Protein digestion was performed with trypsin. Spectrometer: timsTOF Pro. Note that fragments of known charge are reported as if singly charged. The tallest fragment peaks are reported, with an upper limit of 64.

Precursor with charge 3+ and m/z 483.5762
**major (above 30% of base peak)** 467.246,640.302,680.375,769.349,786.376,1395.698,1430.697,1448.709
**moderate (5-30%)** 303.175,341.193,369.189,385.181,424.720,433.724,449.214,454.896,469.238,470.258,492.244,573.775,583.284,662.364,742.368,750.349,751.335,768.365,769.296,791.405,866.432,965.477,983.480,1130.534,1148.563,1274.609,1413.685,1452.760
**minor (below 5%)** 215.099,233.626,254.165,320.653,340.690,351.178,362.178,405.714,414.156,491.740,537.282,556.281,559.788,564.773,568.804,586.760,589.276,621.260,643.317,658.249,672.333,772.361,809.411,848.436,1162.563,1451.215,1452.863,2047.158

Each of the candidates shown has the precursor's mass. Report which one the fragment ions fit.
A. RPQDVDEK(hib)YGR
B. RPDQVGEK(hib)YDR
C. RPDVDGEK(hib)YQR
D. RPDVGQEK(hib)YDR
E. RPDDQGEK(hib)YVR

C; RPDVDGEK(hib)YQR. b and y ions matched to peaks: 2 for A, 3 for B, 18 for C, 3 for D and 3 for E.

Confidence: high, 90%
Annotation: 303.175 -> y2 | 233.626 -> y3^2 | 680.375 -> y4 | 340.690 -> y4^2 | 809.411 -> y5 | 866.432 -> y6 | 433.724 -> y6^2 | 254.165 -> b2 | 369.189 -> b3 | 583.284 -> b5 | 640.302 -> b6 | 320.653 -> b6^2 | 769.349 -> b7 | 385.181 -> b7^2 | 983.480 -> b8 | 492.244 -> b8^2 | 573.775 -> b9^2 | 1274.609 -> b10 | 449.214 -> y3-NH3 | 662.364 -> y4-H2O | 791.405 -> y5-H2O | 848.436 -> y6-H2O | 424.720 -> y6-H2O^2 | 589.276 -> y9-H2O^2 | 351.178 -> b3-H2O | 751.335 -> b7-H2O | 965.477 -> b8-H2O | 564.773 -> b9-H2O^2 | 341.193 -> a3 | 1448.709 -> p